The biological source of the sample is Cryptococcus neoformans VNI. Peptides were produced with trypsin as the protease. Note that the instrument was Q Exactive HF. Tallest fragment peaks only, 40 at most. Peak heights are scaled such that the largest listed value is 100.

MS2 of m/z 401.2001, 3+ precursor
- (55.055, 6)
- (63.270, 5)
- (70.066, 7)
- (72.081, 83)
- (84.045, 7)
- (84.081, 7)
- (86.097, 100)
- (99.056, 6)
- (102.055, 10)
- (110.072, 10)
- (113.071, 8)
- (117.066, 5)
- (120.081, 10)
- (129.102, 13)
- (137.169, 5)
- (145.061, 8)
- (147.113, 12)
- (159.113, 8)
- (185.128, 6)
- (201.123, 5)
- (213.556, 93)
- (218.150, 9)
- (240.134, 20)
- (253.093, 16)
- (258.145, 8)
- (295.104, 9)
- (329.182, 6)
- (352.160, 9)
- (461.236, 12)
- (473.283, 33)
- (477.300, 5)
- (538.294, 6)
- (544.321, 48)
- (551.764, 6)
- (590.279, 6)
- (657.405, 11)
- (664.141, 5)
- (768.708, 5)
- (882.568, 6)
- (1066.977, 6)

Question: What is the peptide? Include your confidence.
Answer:
- VDHFLENEAK, high

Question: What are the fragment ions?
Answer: y1 = 147.113 | y2 = 218.150 | y4 = 461.236 | y5 = 590.279 | y9(2+) = 551.764 | b3 = 352.160 | y1-18 = 129.102 | y2-17 = 201.123 | y3-18 = 329.182 | internal DH = 253.093 | imm(V) = 72.081 | imm(E-18) = 84.045 | imm(K-17) = 84.081 | imm(L/I) = 86.097 | imm(E) = 102.055 | imm(H) = 110.072 | imm(F) = 120.081

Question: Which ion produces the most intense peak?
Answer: That's imm(L/I) at m/z 86.097, in other words the immonium ion of leucine or isoleucine.